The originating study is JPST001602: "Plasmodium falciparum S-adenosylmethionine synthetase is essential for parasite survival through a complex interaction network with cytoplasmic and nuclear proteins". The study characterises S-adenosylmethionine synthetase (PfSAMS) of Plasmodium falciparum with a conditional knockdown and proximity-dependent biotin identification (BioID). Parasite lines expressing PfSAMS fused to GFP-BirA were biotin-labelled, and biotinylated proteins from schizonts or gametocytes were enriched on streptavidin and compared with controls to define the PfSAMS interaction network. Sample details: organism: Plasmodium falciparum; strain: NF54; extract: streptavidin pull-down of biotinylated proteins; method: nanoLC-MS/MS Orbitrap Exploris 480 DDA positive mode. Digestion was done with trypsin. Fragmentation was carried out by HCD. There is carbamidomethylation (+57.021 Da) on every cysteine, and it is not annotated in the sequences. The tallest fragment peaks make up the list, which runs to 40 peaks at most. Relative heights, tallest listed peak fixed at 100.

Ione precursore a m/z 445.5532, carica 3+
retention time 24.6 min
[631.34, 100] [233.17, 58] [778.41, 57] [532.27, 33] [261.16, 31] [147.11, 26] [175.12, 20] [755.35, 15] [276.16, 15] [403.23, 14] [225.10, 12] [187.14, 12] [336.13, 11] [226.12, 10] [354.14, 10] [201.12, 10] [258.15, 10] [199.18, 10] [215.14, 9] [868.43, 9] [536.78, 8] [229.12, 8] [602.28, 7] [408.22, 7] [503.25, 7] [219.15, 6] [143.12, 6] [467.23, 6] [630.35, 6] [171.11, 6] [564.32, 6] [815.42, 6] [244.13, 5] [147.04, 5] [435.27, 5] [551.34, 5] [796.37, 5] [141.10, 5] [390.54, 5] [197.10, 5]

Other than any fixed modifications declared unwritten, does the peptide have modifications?
Nope.

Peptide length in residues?
A total of 11 residues.

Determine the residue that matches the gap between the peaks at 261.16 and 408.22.
The residue mass of phenylalanine (F) is 147.07, which matches the gap of 147.06.

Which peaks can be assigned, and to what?
y2 (261.16); y1 (147.11); y6 (755.35); ESH-H2O internal (336.13); ESH internal (354.14); a2 (215.14); y7 (868.43); y10-H2O²⁺ (602.28); y3 (408.22); y8²⁺ (503.25); b4 (467.23); y2-NH3 (244.13); b7 (796.37)

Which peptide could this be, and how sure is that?
IESHLSEMFNK (99%)